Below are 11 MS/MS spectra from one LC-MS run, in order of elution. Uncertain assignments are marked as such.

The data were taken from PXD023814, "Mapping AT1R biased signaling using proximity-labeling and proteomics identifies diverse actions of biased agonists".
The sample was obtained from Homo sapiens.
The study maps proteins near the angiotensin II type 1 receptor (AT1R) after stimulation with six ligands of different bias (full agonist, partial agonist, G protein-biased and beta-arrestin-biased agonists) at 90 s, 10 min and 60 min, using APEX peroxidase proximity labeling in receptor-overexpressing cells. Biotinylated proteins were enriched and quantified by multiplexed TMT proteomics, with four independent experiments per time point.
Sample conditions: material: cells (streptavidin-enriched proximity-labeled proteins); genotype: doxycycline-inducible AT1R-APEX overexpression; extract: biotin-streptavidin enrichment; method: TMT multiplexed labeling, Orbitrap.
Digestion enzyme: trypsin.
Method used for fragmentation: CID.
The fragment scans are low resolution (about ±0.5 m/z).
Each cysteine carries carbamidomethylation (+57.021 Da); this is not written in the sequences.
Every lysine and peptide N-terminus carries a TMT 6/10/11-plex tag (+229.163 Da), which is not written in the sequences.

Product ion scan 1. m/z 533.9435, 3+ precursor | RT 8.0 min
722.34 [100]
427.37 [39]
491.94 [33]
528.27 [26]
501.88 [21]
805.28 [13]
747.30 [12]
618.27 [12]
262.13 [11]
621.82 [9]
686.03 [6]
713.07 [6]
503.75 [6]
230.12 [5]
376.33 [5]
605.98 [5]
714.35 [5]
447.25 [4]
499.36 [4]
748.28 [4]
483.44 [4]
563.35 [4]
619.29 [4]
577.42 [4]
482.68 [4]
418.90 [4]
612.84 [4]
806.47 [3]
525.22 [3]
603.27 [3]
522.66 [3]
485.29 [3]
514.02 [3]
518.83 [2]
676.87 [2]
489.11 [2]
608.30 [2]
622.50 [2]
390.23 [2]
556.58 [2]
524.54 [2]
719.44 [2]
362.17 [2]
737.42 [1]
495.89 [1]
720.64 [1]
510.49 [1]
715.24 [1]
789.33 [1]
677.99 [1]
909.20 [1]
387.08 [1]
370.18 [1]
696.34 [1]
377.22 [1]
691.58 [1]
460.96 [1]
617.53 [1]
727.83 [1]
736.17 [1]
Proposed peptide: not identified

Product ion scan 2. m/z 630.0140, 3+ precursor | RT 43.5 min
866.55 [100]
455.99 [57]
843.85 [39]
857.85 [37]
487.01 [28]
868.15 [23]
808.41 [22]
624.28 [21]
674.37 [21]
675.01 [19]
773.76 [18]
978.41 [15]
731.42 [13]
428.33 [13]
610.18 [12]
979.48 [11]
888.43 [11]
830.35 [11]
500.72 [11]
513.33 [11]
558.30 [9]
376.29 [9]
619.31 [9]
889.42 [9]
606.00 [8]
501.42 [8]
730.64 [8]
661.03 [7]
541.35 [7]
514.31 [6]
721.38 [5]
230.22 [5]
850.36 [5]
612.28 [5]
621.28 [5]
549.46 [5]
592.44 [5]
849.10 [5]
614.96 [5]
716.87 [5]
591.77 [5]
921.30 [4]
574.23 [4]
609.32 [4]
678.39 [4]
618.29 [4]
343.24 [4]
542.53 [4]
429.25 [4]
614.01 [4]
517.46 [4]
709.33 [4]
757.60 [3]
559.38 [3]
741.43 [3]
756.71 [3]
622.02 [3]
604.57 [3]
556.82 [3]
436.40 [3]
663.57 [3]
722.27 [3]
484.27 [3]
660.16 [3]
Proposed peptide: LSQYQEPLHLPGVR + a sodium ion in place of a proton (+21.982 Da) (site open)
How sure: 90%
From protein: Propionyl-CoA carboxylase alpha chain, mitochondrial (PCCA, P05165)
Annotated peaks: 343.24 (b1); 428.33 (y4); 429.25 (y4 13C); 487.01 (y12 3+); 500.72 (b6 2+); 558.30 (b3); 559.38 (b3 13C); 606.00 (b8 2+); 624.28 (prec-H2O 3+); 674.37 (b9 2+); 678.39 (y6); 721.38 (b4); 722.27 (b4 13C); 773.76 (y13 2+); 808.41 (b12 2+); 857.85 (b13 2+); 888.43 (y8)

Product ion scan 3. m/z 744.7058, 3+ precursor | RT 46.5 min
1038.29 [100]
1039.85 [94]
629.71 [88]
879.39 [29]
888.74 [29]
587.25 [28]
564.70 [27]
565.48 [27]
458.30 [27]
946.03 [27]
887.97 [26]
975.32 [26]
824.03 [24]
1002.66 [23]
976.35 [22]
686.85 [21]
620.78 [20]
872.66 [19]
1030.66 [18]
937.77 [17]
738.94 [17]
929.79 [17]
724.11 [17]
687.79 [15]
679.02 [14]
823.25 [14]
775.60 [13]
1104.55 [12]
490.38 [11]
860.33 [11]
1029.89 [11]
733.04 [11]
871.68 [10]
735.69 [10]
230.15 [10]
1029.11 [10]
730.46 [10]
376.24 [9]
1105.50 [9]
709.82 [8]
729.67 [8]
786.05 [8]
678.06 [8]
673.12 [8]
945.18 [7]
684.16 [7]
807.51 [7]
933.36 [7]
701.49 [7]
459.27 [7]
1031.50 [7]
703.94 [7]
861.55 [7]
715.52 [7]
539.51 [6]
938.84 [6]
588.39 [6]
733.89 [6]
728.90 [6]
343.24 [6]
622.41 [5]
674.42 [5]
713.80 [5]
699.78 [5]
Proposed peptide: LDESGEDEVFLQENK, carrying a sodium ion in place of a proton (+21.982 Da) at an undetermined site
How sure: 90%
From protein: PH and SEC7 domain-containing protein 3 (PSD3, Q9NYI0)
Annotated peaks: 343.24 (b1); 376.24 (y1); 458.30 (b2); 459.27 (b2 13C); 490.38 (y2); 564.70 (y7 2+); 587.25 (b3); 588.39 (b3 13C); 629.71 (y8 2+); 674.42 (b4); 686.85 (y9 2+); 738.94 (prec-H2O 3+); 823.25 (y12 2+); 860.33 (b6); 887.97 (y13 2+); 975.32 (b7); 1104.55 (b8); 1105.50 (b8 13C)

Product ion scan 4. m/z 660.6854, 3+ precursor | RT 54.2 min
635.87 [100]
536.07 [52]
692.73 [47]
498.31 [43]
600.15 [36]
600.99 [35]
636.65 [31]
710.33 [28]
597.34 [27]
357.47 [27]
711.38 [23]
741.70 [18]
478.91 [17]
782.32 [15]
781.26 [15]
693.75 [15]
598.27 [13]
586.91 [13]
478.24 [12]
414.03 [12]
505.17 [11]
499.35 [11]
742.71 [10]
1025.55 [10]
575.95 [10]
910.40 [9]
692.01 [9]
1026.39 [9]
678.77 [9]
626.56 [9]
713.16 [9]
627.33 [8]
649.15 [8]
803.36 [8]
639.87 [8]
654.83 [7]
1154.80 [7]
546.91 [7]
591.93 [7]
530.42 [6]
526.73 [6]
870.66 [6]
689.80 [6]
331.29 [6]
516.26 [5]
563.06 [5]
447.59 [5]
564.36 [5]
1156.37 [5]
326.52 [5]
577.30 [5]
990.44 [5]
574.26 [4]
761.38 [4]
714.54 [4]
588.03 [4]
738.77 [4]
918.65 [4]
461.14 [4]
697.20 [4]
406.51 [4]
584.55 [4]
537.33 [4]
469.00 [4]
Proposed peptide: CADHLEDEALVPILR
How sure: 99%
Modified residues: only the fixed ones; Precursor mass error: -0.3 ppm; Bonds covered: 10 of 14; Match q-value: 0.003; From protein: Acetyl-CoA carboxylase 2 (ACACB, O00763)
Annotated peaks: 414.03 (b5 2+); 461.14 (b2); 478.24 (b6 2+); 498.31 (y4); 499.35 (y4 13C); 536.07 (b7 2+); 575.95 (b3); 597.34 (y5); 598.27 (y5 13C); 600.15 (b8 2+); 635.87 (b9 2+); 692.73 (b10 2+); 710.33 (y6); 713.16 (b4); 741.70 (b11 2+); 781.26 (y7 or b12-H2O 2+); 910.40 (y8); 1025.55 (y9)

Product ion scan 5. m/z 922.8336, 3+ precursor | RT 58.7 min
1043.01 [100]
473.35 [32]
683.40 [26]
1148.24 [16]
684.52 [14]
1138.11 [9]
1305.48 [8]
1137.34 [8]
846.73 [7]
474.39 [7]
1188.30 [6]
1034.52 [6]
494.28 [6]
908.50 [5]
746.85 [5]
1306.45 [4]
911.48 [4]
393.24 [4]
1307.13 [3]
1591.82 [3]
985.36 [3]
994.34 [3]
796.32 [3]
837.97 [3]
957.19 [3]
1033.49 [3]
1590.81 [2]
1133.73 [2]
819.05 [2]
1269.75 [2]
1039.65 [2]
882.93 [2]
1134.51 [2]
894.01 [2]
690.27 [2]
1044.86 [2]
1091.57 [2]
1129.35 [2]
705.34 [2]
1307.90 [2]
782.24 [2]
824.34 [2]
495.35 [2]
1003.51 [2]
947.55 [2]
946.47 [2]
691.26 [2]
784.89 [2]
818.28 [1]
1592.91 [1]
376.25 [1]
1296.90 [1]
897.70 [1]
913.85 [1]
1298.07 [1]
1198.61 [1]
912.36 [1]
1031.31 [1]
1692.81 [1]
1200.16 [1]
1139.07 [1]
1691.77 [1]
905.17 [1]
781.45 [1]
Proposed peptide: none found

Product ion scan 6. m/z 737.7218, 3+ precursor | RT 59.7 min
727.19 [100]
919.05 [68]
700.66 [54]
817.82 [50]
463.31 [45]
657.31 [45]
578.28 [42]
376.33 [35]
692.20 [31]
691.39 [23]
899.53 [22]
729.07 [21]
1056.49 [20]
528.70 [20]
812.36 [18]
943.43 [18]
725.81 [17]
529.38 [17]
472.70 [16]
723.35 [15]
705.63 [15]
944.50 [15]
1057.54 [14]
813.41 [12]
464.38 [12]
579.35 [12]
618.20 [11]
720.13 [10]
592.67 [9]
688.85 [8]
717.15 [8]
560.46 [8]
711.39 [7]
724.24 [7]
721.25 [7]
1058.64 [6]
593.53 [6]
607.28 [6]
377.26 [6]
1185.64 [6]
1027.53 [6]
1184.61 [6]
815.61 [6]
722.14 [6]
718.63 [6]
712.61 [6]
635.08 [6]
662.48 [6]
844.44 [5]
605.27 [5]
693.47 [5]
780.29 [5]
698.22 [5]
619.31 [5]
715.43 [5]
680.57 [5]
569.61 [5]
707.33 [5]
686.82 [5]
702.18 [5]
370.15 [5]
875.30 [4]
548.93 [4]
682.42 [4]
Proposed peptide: WMAPEVIQQSAYDSK
How sure: 99%
Modified residues: only the fixed ones; Precursor mass error: -0.5 ppm; Bonds covered: 11 of 14; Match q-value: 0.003; From protein: Serine/threonine-protein kinase 26 (STK26, Q9P289)
Annotated peaks: 376.33 (y1); 377.26 (y1 13C); 463.31 (y2); 464.38 (y2 13C); 528.70 (b7 2+); 578.28 (y3); 579.35 (y3 13C); 592.67 (b8 2+); 618.20 (b3); 619.31 (b3 13C); 657.31 (b9 2+); 691.39 (b10-H2O 2+); 700.66 (b10 2+); 715.43 (b4); 723.35 (y4-H2O); 724.24 (y4-H2O 13C); 812.36 (y5); 813.41 (y5 13C); 817.82 (b12 2+); 844.44 (b5); 899.53 (y6); 943.43 (b6); 1027.53 (y7); 1056.49 (b7); 1057.54 (b7 13C); 1184.61 (b8)

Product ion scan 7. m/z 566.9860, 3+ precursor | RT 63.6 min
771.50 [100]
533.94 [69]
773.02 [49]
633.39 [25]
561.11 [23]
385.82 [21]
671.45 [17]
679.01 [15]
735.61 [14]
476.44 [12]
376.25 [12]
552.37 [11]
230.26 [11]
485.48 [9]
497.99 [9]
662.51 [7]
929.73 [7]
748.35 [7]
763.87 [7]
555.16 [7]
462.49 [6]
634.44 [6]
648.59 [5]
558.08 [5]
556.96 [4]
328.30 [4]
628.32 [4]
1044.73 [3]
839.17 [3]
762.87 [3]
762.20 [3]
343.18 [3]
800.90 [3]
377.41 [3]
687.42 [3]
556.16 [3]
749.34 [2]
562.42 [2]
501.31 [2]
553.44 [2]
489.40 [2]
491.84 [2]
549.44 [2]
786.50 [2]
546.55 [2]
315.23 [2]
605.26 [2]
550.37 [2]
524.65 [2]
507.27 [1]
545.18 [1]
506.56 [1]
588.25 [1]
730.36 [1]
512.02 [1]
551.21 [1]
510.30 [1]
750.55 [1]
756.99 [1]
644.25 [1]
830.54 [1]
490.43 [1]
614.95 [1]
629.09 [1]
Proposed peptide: LTGSVLEDAWK + a sodium ion in place of a proton (+21.982 Da) (site open)
How sure: 90%
From protein: Polyadenylate-binding protein-interacting protein 1 (PAIP1, Q9H074)
Annotated peaks: 343.18 (b1); 376.25 (y1); 377.41 (y1 13C); 385.82 (y4 2+); 497.99 (y6-H2O 2+); 501.31 (b3); 533.94 (b8 2+); 561.11 (prec-H2O 3+); 562.42 (y2); 628.32 (y9 2+); 633.39 (y3); 634.44 (y3 13C); 662.51 (b10 2+); 679.01 (y10 2+); 687.42 (b5); 929.73 (b7)

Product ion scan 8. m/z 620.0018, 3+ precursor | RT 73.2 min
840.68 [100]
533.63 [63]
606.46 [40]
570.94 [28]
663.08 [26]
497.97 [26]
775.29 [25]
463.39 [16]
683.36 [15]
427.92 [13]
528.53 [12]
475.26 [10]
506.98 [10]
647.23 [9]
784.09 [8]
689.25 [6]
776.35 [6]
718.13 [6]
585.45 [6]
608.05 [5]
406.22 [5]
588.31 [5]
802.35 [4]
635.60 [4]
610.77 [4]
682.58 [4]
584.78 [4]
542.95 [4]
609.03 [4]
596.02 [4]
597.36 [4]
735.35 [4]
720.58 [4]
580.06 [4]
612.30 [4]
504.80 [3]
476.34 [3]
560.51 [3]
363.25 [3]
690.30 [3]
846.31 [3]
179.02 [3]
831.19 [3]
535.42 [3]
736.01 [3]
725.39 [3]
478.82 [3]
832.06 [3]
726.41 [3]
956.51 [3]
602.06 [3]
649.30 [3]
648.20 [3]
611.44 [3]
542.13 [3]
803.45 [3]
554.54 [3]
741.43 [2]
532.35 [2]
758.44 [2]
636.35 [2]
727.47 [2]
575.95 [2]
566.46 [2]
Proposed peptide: TPAILEASAGAIQNLC
How sure: 90%
Modified residues: only the fixed ones; Precursor mass error: -1.8 ppm; Bonds covered: 11 of 15; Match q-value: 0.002; From protein: Catenin delta-1 (CTNND1, O60716)
Annotated peaks: 179.02 (y1); 406.22 (y3); 427.92 (b6 2+ or b2); 463.39 (b7 2+); 497.97 (b8-H2O 2+); 506.98 (b8 2+); 533.63 (b9-H2O 2+); 570.94 (b10 2+); 606.46 (b11 2+); 612.30 (b4); 647.23 (y5); 648.20 (y5 13C); 663.08 (b12 2+); 725.39 (b5); 775.29 (y7); 776.35 (y7 13C); 784.09 (b14 2+); 840.68 (b15 2+); 846.31 (y8)

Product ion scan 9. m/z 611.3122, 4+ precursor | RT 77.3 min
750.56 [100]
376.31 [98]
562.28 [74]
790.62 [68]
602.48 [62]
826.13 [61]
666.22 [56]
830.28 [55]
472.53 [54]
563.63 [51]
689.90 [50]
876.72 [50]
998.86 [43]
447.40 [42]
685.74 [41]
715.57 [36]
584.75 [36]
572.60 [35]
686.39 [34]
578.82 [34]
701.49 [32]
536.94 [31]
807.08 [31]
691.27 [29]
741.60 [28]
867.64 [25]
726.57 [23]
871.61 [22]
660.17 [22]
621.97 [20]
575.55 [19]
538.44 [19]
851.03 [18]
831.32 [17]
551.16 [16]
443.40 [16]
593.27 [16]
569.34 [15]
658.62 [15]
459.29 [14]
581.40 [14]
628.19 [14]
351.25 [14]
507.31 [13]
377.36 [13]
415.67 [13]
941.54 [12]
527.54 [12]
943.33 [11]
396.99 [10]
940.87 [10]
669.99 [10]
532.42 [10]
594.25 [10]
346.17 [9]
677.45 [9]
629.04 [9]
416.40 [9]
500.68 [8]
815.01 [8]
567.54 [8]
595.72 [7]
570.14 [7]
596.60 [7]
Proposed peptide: unassigned

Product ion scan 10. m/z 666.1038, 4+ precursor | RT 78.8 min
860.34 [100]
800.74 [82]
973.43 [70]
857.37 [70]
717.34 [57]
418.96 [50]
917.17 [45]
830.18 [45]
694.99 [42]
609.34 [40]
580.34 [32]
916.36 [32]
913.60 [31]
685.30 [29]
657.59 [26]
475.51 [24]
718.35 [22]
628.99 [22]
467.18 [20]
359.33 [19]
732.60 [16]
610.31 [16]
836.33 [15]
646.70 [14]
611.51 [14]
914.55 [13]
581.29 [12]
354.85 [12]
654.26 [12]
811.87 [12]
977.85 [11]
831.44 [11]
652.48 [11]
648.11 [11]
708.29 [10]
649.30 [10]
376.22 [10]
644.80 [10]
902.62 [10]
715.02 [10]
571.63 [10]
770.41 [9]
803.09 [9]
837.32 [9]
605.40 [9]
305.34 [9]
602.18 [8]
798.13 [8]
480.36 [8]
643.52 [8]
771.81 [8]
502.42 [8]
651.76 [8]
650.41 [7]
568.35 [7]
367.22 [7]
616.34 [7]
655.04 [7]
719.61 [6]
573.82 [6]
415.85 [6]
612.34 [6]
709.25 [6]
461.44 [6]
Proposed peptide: HIEVQILGDQYGNILHLYER with a sodium ion in place of a proton (+21.982 Da) (unlocalised)
How sure: 90%
From protein: Pyruvate carboxylase, mitochondrial (PC, P11498)
Annotated peaks: 305.34 (b3 2+); 354.85 (b4 2+); 359.33 (y5 2+); 367.22 (b1); 415.85 (y6 2+); 418.96 (b5 2+); 467.18 (y3); 475.51 (b6 2+); 480.36 (b2); 580.34 (y4); 609.34 (b3); 610.31 (b3 13C); 628.99 (b9 2+); 685.30 (y17 3+); 717.34 (y5); 718.35 (y5 13C); 771.81 (y12 2+); 800.74 (y13 2+); 803.09 (b12 2+); 857.37 (y14 2+); 860.34 (b13 2+); 913.60 (y15 2+); 916.36 (b14 2+); 973.43 (b15 2+)

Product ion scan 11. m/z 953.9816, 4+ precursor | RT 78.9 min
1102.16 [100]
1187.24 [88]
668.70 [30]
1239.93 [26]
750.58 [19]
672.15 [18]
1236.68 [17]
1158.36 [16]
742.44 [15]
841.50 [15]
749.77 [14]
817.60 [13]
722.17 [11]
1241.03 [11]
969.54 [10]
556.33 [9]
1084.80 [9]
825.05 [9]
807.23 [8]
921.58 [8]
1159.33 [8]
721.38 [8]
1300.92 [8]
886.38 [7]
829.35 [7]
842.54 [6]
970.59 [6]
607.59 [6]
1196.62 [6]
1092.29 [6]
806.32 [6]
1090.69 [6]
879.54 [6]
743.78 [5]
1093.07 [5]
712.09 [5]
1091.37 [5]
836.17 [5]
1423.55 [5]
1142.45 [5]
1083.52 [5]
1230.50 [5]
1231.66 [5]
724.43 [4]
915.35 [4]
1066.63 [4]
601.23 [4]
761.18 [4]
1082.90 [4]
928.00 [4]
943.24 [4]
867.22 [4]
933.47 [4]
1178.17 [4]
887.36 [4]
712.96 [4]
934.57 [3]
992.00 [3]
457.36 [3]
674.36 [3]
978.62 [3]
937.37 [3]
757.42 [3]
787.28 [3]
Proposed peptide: QVVSVVQDEEVGLPFEASPESPPPASPDGVTEIR plus a sodium ion in place of a proton (+21.982 Da), site not determined
How sure: 40%
Annotated peaks: 457.36 (b2); 556.33 (b3); 674.36 (y6); 724.43 (b5-H2O); 742.44 (b5); 841.50 (b6); 842.54 (b6 13C); 879.54 (y17 2+); 886.38 (y8); 887.36 (y8 13C); 969.54 (b7); 970.59 (b7 13C); 1066.63 (b8-H2O); 1158.36 (y22 2+); 1239.93 (b21 2+)